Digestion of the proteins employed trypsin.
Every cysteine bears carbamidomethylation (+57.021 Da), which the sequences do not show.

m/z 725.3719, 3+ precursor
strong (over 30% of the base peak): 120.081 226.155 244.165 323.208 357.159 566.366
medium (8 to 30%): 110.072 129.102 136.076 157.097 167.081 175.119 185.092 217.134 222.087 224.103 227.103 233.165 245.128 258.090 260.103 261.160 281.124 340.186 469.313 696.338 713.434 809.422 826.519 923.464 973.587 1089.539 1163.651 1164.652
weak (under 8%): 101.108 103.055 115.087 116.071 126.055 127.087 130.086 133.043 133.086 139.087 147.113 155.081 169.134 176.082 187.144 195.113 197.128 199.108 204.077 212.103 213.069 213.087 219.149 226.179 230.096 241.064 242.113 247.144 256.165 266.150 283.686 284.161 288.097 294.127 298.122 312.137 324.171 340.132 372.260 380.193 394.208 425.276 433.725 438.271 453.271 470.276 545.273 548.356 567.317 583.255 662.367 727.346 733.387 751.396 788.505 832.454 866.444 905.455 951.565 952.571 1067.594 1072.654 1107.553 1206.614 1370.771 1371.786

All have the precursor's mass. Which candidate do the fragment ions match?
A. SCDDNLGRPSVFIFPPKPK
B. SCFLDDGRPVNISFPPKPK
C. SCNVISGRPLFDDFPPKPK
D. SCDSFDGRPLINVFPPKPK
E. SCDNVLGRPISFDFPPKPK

A, SCDDNLGRPSVFIFPPKPK. Per candidate, the matched b and y ions number 10 for A, 7 for B, 7 for C, 7 for D and 7 for E.

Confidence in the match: very high
Explained peaks:
101.108 immonium K
120.081 immonium F
129.102 y1-H2O
130.086 y1-NH3
133.043 immonium C(cam)
147.113 y1
226.155 y2-H2O
244.165 y2
266.150 int. PSV-H2O
283.686 y5^2+
284.161 int. PSV
323.208 int. PPK
372.260 y3
469.313 y4
470.276 int. FPPK
566.366 y5
713.434 y6
826.519 y7
973.587 y8
1072.654 y9